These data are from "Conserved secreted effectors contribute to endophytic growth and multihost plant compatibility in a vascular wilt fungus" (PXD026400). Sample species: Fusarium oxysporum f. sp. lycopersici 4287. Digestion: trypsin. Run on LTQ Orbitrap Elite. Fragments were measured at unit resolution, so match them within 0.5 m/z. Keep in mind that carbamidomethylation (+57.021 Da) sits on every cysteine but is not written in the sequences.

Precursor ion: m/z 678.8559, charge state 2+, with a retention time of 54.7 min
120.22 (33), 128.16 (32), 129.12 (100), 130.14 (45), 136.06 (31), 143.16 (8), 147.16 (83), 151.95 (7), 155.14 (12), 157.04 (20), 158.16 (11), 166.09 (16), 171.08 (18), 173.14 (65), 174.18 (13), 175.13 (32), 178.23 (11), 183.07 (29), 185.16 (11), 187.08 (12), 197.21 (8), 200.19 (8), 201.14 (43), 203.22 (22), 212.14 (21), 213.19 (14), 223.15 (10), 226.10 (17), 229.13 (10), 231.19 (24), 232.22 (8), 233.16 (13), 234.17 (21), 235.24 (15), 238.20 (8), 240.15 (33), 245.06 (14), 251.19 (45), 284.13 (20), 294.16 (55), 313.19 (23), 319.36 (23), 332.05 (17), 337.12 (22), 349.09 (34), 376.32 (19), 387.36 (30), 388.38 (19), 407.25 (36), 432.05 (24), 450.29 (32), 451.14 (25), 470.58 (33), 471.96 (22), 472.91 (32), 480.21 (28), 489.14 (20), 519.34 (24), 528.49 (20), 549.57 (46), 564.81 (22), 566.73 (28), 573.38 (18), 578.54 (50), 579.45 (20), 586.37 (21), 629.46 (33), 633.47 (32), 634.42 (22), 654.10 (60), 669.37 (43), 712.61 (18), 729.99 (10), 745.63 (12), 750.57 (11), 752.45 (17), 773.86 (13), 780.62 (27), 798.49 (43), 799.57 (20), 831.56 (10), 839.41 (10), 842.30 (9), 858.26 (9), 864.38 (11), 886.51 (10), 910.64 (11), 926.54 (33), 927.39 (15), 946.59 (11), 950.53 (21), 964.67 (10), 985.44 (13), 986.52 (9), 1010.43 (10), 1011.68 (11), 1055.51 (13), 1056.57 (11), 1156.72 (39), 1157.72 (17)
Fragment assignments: y1 +K = 147.16, y2 +F = 294.16, y3 +L = 407.25, y5 +FD = 669.37, y6 +E = 798.49, y7 +K = 926.54, y8 +E = 1055.51, y8++ = 528.49, y9 +T = 1156.72, y10++ +T = 629.46, b2 +VT = 201.14, b8 = 950.53, y1-H2O = 129.12, b2-H2O = 183.07, b3-H2O = 284.13, a2 = 173.14, immonium F = 120.22, y6 isotope = 799.57, y7 isotope = 927.39, y8 isotope = 1056.57, y9 isotope = 1157.72
Possible identities:
  VTTEKEFDLFK - 0.99
Formula: C63H97N13O20
Mass error: -0.0 ppm
Matched intensity: 33%
Bonds covered: 9 of 10
Source protein: 1,3-beta-glucanosyltransferase (FOXG_05331, A0A0J9UVE4)
Residues: 313-323
Protein's organism: Fusarium oxysporum
Observed mass: 1355.697 Da